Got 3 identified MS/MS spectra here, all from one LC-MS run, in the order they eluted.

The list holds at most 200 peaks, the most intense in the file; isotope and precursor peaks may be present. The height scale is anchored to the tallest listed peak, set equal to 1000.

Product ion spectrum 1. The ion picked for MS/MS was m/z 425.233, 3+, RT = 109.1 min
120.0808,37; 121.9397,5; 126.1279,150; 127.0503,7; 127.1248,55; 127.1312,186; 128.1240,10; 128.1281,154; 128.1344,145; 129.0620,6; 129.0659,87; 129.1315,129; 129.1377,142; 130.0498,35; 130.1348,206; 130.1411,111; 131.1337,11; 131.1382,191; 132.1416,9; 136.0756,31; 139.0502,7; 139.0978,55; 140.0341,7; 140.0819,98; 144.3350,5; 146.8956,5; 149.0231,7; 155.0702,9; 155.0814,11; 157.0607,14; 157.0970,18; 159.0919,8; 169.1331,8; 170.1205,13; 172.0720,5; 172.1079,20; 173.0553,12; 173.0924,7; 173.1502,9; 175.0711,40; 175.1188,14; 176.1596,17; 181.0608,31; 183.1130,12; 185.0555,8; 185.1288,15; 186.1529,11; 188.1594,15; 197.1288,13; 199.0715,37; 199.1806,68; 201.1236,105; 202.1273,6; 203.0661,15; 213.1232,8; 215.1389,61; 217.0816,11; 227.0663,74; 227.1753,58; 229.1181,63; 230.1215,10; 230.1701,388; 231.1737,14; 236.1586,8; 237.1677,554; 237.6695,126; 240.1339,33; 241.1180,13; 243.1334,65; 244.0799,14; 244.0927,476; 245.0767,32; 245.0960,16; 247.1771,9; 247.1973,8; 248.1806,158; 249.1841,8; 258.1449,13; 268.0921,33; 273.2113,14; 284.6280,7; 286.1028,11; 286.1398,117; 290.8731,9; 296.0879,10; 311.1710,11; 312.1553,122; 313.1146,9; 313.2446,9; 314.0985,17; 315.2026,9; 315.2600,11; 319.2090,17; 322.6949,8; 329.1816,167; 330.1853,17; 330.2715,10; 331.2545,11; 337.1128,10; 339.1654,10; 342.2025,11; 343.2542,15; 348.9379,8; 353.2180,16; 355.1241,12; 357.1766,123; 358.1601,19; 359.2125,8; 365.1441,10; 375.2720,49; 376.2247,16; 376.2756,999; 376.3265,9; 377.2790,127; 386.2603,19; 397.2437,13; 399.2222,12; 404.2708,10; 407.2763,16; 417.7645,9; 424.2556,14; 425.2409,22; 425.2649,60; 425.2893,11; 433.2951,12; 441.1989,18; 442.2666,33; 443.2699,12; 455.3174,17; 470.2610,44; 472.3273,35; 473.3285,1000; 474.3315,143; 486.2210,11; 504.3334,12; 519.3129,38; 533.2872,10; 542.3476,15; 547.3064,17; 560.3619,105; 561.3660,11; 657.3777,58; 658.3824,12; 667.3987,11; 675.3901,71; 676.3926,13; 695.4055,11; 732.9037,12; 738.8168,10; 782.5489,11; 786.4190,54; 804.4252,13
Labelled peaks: 376.28 is y(1) +K[TMT6plex], 473.33 is y(2) +P, 237.17 is y(2)++, 560.36 is y(3) +S, 675.39 is y(4) +D, 804.43 is y(5) +E, 244.09 is b(3) +AGD, 357.18 is b(4) +L, 470.26 is b(5) +L, 455.32 is y(2)-H2O, 542.35 is y(3)-H2O, 657.38 is y(4)-H2O, 786.42 is y(5)-H2O, 339.17 is b(4)-H2O, 329.18 is a(4), 442.27 is a(5), 173.06 is GD internal, 175.07 is DS-CO internal, 185.06 is DS-H2O internal, 199.18 is LL-CO internal, 201.12 is DL-CO internal, 203.07 is DS internal, 215.14 is LE-CO internal, 217.08 is ED-CO internal, 227.07 is ED-H2O internal, 227.18 is LL internal, 229.12 is DL internal, 243.13 is LE internal, 245.08 is ED internal, 286.14 is GDL internal, 342.20 is DLL internal, 358.16 is LED internal, 399.22 is GDLL internal, 230.17 is cleaved tag, 126.13 is reporter, 127.12 is reporter, 127.13 is reporter, 128.12 is reporter, 128.13 is reporter, 128.13 is reporter, 129.13 is reporter, 129.14 is reporter, 130.13 is reporter, 130.14 is reporter, 131.13 is reporter, 131.14 is reporter, 132.14 is reporter iso1, 202.13 is DL-CO internal iso1, 230.12 is DL internal iso1, 231.17 is cleaved tag iso1, 237.67 is y(2)++ iso1, 245.10 is b(3) iso1, 330.19 is a(4) iso1, 377.28 is y(1) iso1, 443.27 is a(5) iso1, 474.33 is y(2) iso1, 561.37 is y(3) iso1, 658.38 is y(4)-H2O iso1, 676.39 is y(4) iso1
Likeliest peptide: AGDLLEDSPK[TMT6plex], probability 99%
Formula: C52[13C]4H93N12[15N]O20; Backbone bonds with an ion: 7 of 9; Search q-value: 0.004; Neutral mass: 1272.677 Da

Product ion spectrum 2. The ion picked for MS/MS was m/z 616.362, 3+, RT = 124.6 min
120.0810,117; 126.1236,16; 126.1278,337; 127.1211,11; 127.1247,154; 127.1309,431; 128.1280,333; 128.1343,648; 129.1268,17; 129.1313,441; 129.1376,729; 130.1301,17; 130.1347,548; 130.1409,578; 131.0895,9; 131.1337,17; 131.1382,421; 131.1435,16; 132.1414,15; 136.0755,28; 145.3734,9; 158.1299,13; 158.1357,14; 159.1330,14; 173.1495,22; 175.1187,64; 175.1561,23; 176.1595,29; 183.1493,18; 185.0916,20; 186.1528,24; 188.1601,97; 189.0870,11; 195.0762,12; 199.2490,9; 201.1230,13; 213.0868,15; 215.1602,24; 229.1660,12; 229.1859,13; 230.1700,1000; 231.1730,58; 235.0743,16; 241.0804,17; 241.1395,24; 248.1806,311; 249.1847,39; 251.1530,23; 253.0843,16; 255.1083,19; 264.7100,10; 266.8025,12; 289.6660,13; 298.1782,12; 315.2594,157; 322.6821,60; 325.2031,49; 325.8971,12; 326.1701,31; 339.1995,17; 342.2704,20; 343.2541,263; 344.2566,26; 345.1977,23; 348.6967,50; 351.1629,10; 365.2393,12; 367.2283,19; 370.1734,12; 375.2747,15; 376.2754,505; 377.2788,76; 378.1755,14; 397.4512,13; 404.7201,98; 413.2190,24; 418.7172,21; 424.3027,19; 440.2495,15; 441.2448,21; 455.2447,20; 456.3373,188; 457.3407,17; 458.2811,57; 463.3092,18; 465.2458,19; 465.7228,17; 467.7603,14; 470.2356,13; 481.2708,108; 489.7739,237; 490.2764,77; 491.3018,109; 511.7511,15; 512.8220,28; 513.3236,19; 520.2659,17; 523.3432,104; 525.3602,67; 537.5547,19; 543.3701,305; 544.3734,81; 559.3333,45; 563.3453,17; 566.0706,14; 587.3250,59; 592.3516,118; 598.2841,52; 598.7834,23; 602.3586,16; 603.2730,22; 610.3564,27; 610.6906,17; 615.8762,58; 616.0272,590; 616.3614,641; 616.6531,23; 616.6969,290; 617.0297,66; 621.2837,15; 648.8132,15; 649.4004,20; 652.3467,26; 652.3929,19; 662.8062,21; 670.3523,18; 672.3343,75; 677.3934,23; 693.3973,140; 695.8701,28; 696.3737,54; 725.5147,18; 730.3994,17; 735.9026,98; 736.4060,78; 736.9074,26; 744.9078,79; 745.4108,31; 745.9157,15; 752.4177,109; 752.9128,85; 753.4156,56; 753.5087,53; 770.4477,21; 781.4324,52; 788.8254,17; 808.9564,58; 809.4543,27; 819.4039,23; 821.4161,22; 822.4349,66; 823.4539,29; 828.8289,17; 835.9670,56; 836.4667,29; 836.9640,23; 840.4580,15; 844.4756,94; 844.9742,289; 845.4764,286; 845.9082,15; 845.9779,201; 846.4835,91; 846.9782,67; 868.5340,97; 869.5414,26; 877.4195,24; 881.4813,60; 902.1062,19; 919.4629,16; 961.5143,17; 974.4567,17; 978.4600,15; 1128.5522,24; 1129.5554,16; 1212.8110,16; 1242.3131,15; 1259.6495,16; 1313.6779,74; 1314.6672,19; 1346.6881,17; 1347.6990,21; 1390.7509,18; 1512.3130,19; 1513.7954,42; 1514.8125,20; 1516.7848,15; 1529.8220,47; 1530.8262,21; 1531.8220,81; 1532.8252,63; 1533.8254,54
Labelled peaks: 376.28 is y(1) +K[TMT6plex], 491.30 is y(2) +D, 592.35 is y(3) +T, 693.40 is y(4) +T, 822.43 is y(5) +E, 489.77 is y(6)++ +R, 695.87 is y(10)++, 752.42 is y(11)++ +L, 343.25 is b(1) +[TMT6plex]-I, 456.34 is b(2) +L, 543.37 is b(3) +S, 753.51 is b(5) +PL, 868.53 is b(6) +D, 512.82 is b(7)++ +R, 735.90 is b(11)++, 961.51 is y(6)-NH3, 525.36 is b(3)-H2O, 315.26 is a(1), 725.51 is a(5), 610.36 is precursor-NH3+++, 616.03 is precursor+++, 298.18 is LSP internal, 326.17 is PLD internal, 230.17 is cleaved tag, 126.12 is reporter, 126.13 is reporter, 127.12 is reporter, 127.12 is reporter, 127.13 is reporter, 128.13 is reporter, 128.13 is reporter, 129.13 is reporter, 129.13 is reporter, 129.14 is reporter, 130.13 is reporter, 130.13 is reporter, 130.14 is reporter, 131.13 is reporter, 131.14 is reporter, 131.14 is reporter, 132.14 is reporter iso1, 231.17 is cleaved tag iso1, 344.26 is b(1) iso1, 377.28 is y(1) iso1, 457.34 is b(2) iso1, 490.28 is y(6)++ iso1, 513.32 is b(7)++ iso1, 544.37 is b(3) iso1, 610.69 is precursor-NH3+++ iso1, 616.36 is precursor+++ iso1, 616.70 is precursor+++ iso2, 617.03 is precursor+++ iso3, 696.37 is y(10)++ iso1, 736.41 is b(11)++ iso1, 736.91 is b(11)++ iso2, 752.91 is y(11)++ iso1, 753.42 is y(11)++ iso2, 869.54 is b(6) iso1
Likeliest peptide: [TMT6plex]-ILSPLDRETTDK[TMT6plex] isolated at M+1, probability 99%
Formula: C75[13C]8H142N18[15N]2O26; Backbone bonds with an ion: 10 of 11; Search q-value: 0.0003; Neutral mass: 1846.064 Da (M+1 peak)

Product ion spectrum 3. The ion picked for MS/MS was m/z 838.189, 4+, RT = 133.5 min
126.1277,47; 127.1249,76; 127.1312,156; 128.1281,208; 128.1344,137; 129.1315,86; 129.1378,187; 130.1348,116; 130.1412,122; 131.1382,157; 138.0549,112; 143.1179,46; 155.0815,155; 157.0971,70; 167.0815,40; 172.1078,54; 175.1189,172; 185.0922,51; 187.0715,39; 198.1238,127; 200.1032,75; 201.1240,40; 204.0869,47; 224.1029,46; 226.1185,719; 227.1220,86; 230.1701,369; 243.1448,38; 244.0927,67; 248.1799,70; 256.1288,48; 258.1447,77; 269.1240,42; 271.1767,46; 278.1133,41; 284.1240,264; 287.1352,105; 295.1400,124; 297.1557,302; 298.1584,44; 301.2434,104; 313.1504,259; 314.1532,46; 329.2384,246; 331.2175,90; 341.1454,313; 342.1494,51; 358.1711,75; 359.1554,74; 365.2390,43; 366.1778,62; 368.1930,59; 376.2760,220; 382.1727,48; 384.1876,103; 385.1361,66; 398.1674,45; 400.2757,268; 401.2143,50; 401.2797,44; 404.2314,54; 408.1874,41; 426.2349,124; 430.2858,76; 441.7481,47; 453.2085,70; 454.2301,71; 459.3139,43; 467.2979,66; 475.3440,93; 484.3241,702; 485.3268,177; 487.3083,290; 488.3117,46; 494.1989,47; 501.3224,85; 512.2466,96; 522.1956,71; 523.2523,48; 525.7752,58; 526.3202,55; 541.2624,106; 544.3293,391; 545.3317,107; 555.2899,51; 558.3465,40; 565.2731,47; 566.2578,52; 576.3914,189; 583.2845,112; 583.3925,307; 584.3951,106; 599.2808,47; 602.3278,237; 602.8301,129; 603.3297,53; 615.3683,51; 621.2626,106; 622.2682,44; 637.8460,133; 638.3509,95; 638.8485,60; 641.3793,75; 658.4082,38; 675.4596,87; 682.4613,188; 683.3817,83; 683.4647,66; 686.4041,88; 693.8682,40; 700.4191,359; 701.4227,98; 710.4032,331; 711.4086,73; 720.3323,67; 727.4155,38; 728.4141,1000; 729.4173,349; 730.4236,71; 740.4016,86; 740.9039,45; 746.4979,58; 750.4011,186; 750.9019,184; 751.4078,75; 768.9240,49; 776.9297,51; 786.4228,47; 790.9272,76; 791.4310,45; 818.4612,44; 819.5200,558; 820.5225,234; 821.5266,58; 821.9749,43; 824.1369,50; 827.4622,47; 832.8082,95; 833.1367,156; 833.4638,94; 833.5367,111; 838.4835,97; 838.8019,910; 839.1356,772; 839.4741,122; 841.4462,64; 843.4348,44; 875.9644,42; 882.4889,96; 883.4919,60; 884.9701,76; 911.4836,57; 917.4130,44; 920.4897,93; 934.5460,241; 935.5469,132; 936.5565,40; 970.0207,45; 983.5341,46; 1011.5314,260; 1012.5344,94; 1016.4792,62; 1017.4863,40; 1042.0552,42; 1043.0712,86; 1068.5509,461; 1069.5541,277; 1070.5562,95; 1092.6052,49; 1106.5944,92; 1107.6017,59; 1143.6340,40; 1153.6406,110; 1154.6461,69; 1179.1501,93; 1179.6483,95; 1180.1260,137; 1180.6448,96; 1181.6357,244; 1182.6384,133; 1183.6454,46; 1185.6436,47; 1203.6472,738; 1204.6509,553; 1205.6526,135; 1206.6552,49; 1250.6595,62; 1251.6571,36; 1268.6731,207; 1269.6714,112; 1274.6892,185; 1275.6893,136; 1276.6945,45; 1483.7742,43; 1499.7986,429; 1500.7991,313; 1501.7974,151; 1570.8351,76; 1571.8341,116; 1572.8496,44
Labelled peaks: 175.12 is y(1) +R, 484.32 is y(4) +PVL, 583.39 is y(5) +V, 682.46 is y(6) +V, 819.52 is y(7) +H, 934.55 is y(8) +N[Deamidated], 1106.59 is y(10) +GD, 1203.65 is y(11) +P, 602.33 is y(11)++, 1274.69 is y(12) +A, 637.85 is y(12)++, 1499.80 is y(14) +PQ, 750.40 is y(14)++, 1570.84 is y(15) +A, 329.24 is b(1) +[TMT6plex]-V, 400.28 is b(2) +A, 487.31 is b(3) +S, 544.33 is b(4) +G, 641.38 is b(5) +P, 728.41 is b(6) +S, 882.49 is b(8) +PG, 1011.53 is b(9) +E, 1068.55 is b(10) +G, 1181.64 is b(11) +I, 1268.67 is b(12) +S, 271.18 is y(2)-NH3, 467.30 is y(4)-NH3, 1185.64 is y(11)-H2O, 526.32 is b(4)-H2O, 710.40 is b(6)-H2O, 1250.66 is b(12)-H2O, 301.24 is a(1), 459.31 is a(3), 700.42 is a(6), 983.53 is a(9), 1153.64 is a(11), 155.08 is GP internal, 157.10 is PS-CO internal, 167.08 is PS-H2O internal, 172.11 is AQ-CO internal, 185.09 is PS internal, 187.07 is GE internal, 198.12 is PQ-CO internal, 200.10 is AQ internal, 201.12 is IS internal, 226.12 is PQ internal, 244.09 is GEG internal, 258.14 is GIS internal, 269.12 is QSA-H2O internal, 284.12 is PGE internal, 287.14 is QSA internal, 295.14 is SPQ-H2O internal, 297.16 is QAP internal, 313.15 is SPQ internal, 341.15 is PGEG internal, 358.17 is SAQA internal, 368.19 is AQAP internal, 384.19 is PQSA internal, 385.14 is PGDN[Deamidated] internal, 426.23 is ISPQ internal, 454.23 is PGEGI internal, 512.25 is PQSAQ internal, 522.20 is PGDN[Deamidated]H internal, 541.26 is PGEGIS internal, 566.26 is PQAPGD internal, 583.28 is PQSAQA internal, 621.26 is PGDN[Deamidated]HV internal, 230.17 is cleaved tag, 126.13 is reporter, 127.12 is reporter, 127.13 is reporter, 128.13 is reporter, 128.13 is reporter, 129.13 is reporter, 129.14 is reporter, 130.13 is reporter, 130.14 is reporter, 131.14 is reporter, 227.12 is PQ internal iso1, 298.16 is QAP internal iso1, 314.15 is SPQ internal iso1, 342.15 is PGEG internal iso1, 401.28 is b(2) iso1, 485.33 is y(4) iso1, 488.31 is b(3) iso1, 545.33 is b(4) iso1, 584.40 is y(5) iso1, 602.83 is y(11)++ iso1, 603.33 is y(11)++ iso2, 622.27 is PGDN[Deamidated]HV internal iso1, 638.35 is y(12)++ iso1, 638.85 is y(12)++ iso2, 683.46 is y(6) iso1, 701.42 is a(6) iso1, 711.41 is b(6)-H2O iso1, 729.42 is b(6) iso1, 730.42 is b(6) iso2, 750.90 is y(14)++ iso1, 751.41 is y(14)++ iso2, 820.52 is y(7) iso1, 821.53 is y(7) iso2, 883.49 is b(8) iso1, 935.55 is y(8) iso1, 936.56 is y(8) iso2, 1012.53 is b(9) iso1, 1069.55 is b(10) iso1, 1070.56 is b(10) iso2, 1107.60 is y(10) iso1, 1154.65 is a(11) iso1, 1182.64 is b(11) iso1, 1183.65 is b(11) iso2, 1204.65 is y(11) iso1, 1205.65 is y(11) iso2, 1206.66 is y(11) iso3, 1251.66 is b(12)-H2O iso1, 1269.67 is b(12) iso1, 1275.69 is y(12) iso1, 1276.69 is y(12) iso2, 1500.80 is y(14) iso1, 1501.80 is y(14) iso2, 1571.83 is y(15) iso1, 1572.85 is y(15) iso2
Likeliest peptide: [TMT6plex]-VASGPSPGEGISPQSAQAPQAPGDN[Deamidated]HVVPVLR, probability 99%
Formula: C142[13C]4H234N41[15N]O48; Backbone bonds with an ion: 22 of 31; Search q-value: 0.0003; Neutral mass: 3348.727 Da

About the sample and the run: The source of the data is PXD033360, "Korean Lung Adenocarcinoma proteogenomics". Organism(s): Homo sapiens. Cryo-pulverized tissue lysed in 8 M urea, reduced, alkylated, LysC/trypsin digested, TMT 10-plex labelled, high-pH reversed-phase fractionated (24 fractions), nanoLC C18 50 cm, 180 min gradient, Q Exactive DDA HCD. Protein cleavage by trypsin. Precursors were fragmented using HCD; instrument: Q Exactive.